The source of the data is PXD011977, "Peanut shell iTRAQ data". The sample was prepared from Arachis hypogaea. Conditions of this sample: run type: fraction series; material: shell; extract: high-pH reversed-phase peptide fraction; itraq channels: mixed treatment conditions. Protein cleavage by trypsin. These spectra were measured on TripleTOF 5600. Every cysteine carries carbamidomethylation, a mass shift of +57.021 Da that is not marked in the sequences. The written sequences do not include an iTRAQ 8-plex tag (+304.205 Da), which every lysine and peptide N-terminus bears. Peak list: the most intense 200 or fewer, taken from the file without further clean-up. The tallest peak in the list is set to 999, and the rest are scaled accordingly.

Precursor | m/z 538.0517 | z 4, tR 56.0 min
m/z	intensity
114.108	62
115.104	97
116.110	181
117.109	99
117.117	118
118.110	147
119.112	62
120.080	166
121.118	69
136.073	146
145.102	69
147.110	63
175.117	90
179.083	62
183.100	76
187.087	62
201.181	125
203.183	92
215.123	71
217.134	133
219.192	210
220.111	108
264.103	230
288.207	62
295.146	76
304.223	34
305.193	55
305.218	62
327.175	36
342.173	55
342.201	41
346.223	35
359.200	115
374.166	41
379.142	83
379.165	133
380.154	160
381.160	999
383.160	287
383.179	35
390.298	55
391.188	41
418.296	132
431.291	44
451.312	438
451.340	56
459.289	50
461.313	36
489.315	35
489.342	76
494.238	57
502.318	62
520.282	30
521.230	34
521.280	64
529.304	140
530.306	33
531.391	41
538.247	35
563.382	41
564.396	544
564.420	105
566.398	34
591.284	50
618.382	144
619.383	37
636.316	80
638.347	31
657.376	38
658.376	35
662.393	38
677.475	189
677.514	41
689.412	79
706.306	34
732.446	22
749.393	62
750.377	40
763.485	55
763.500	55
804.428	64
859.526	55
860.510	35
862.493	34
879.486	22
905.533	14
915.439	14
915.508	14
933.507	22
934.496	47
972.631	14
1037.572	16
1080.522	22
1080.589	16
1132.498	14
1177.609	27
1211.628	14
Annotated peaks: 175.117 = y(1), 359.200 = y(3), 529.304 = y(5), 657.376 = y(6), 804.428 = y(7), 1177.609 = y(10), 418.296 = b(1), 489.342 = b(2), 618.382 = b(3), 689.412 = b(4), 859.526 = b(6), 342.173 = y(3)-NH3, 390.298 = a(1), 114.108 = tag reporter, 115.104 = tag reporter, 116.110 = tag reporter, 117.109 = tag reporter, 117.117 = tag reporter, 118.110 = tag reporter, 119.112 = tag reporter, 121.118 = tag reporter, 530.306 = y(5) iso1, 619.383 = b(3) iso1
Assignment: LAEALGLPFEFQAVPSR
Reliability: good
Also possible: none
Modified residues: only the fixed ones; Theoretical neutral mass: 2148.1886 Da; Precursor mass error: -5.1 ppm; Intensity explained: 23%; Bond coverage: 11 of 16; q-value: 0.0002; From protein: Uncharacterized protein (Ahy_A08g038132, A0A445BSP5); Species: Arachis hypogaea; Order taken from the database: L5-G6, P8-E10, A13-V14, P15-S16